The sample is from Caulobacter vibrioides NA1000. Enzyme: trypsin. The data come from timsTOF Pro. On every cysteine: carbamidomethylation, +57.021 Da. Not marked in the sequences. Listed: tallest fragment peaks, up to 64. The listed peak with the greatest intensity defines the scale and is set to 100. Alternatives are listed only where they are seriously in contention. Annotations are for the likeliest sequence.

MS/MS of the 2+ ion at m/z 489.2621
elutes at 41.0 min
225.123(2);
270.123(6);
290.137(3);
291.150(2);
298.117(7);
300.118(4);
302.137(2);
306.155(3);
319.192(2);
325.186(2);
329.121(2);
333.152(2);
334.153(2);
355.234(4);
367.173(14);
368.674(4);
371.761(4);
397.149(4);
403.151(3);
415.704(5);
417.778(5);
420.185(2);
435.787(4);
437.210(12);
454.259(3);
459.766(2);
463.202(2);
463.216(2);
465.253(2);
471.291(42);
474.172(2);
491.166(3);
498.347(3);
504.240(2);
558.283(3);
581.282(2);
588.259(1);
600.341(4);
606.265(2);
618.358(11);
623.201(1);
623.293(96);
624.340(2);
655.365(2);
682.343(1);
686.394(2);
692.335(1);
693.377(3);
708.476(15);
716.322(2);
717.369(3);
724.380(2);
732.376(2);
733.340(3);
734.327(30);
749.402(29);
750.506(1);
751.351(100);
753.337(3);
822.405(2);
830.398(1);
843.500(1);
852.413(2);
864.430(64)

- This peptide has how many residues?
  Peptide length = 7 residues.

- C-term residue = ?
  The residue is arginine (R).

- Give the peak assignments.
  437.210 [y3] | 623.293 [y4] | 751.351 [y5] | 864.430 [y6] | 355.234 [b3] | 420.185 [y3-NH3] | 606.265 [y4-NH3] | 733.340 [y5-H2O] | 734.327 [y5-NH3] | 367.173 [y5-H2O^2+] | 334.153 [WF internal]

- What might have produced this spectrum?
  LLQWFDR, probability 98%

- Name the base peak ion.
  m/z 751.351: y5, the last 5 residues (QWFDR), charge 1+.